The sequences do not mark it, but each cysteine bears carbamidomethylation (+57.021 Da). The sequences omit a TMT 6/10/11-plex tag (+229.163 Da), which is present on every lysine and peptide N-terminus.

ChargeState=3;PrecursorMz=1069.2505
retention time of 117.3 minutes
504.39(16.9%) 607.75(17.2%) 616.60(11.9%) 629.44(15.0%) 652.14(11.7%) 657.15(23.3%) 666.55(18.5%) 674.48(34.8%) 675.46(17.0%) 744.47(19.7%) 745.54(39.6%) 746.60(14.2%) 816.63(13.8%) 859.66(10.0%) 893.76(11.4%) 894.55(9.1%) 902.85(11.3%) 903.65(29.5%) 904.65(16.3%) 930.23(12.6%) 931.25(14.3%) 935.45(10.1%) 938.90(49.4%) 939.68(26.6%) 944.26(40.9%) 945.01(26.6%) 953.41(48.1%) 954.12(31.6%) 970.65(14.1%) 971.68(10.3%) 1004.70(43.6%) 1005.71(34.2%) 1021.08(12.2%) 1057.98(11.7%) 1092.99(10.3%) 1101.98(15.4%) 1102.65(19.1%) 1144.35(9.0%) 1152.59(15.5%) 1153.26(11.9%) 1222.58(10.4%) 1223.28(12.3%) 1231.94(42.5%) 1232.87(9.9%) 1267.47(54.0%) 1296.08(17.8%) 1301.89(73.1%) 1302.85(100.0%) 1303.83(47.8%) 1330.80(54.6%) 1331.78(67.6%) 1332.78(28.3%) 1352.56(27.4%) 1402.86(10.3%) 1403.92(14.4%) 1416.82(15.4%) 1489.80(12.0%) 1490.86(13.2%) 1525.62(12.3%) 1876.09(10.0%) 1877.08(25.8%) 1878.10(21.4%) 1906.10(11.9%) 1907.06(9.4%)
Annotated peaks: 504.39 (y2 +QK), 674.48 (y4 +GL), 745.54 (y5 +A), 816.63 (y6 +A), 903.65 (y7 +S), 1004.70 (y8 +T), 1301.89 (y11 +PTV), 1402.86 (y12 +T), 1489.80 (y13 +S), 1876.09 (y17), 938.90 (y17++), 1231.94 (y23++), 629.44 (b3 +RQD), 744.47 (b4 +D), 970.65 (b6 +LI), 616.60 (b9++ +SSS), 1330.80 (b10 +V), 902.85 (b15++), 953.41 (b16++ +T), 1101.98 (b19++ +PTV), 1152.59 (b20++ +T), 893.76 (b15-H2O++), 944.26 (b16-H2O++), 1302.85 (a10), 675.46 (y4 isotope), 746.60 (y5 isotope), 904.65 (y7 isotope), 971.68 (b6 isotope), 1005.71 (y8 isotope), 1490.86 (y13 isotope)
Putative IDs:
1. RQDDLISSSVPSTTSTPTVTSAAGLQK, probability 0.99
Chemical formula: C130[13C]8H235N35[15N]2O49 | Calculated mass: 3204.7243 Da | Precursor mass error: +1.7 ppm | Matched intensity: 56% | Cleavages seen: 14 of 26 | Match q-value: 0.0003 | Source protein: Protein phosphatase 1 regulatory subunit 12A (PPP1R12A, O14974) | Order not shown by the fragments: R1-D3, P11-T14, P17-V19, G24-L25, Q26-K27

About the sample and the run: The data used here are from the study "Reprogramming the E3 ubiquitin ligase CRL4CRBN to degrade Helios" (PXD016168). Source species: Homo sapiens. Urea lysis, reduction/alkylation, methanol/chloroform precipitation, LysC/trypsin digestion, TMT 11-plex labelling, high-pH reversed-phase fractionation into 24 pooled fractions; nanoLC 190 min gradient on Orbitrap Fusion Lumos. Experimental condition: run type: fraction series; strain: Jurkat; material: cells; health: T-cell acute lymphoblastic leukemia cell line; time: 4 hours; tmt channels: vehicle (DMSO) x3, ALV1 1 µM, ALV2 1 µM; fraction: 13. The digest was prepared with trypsin. Peptides were fragmented with CID and the spectra were recorded on Orbitrap Fusion Lumos. Fragment tolerance: 0.5 m/z.